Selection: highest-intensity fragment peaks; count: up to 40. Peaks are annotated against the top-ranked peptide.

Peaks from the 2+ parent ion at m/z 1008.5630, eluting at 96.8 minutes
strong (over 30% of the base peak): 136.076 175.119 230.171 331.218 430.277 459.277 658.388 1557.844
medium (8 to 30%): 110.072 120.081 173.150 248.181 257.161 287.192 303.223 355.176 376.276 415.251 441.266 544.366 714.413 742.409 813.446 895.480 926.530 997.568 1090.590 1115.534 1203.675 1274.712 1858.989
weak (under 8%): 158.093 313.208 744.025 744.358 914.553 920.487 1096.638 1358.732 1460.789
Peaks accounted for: y1 +R 175.12; y4 +GVV 430.28; y6 +ID 658.39; y8 +FD 920.49; y10 +AV 1090.59; y11 +I 1203.68; y12 +A 1274.71; y13 +W 1460.79; y14 +P 1557.84; b1 +(+229.16)-T 331.22; b2 +Q 459.28; b4 +PW 742.41; b5 +A 813.45; b6 +I 926.53; b7 +A 997.57; b8 +V 1096.64; b10 +FD 1358.73; y1-NH3 158.09; y2-NH3 257.16; b2-H2O 441.27; a1 303.22; a4 714.41; PWA internal 355.18; F immonium 120.08; whole tag 230.17
Peptide call: (+229.16)-TQPWAIAVFDIDGVVR - very strong, 99%
Mods: a TMT 6/10/11-plex tag on the N-terminus
Formula: C91[13C]4H147N22[15N]O25
Monoisotopic mass: 2015.1043 Da
Precursor error: +3.5 ppm
Precursor neutral mass: 2015.111 Da
Residues the ladder does not order: F9-D10, I11-D12, G13-V15

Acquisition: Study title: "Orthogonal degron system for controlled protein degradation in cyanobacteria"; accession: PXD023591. Organism(s): Synechococcus elongatus PCC 7942 = FACHB-805. Sample details: strain: PCC 7942; method: TMT labelling, nanoLC-MS/MS Q Exactive HF-X, HCD DDA; mixed conditions: uninduced, 2 h induced, 4 h induced degron system (3 replicates each). Cleaved with trypsin.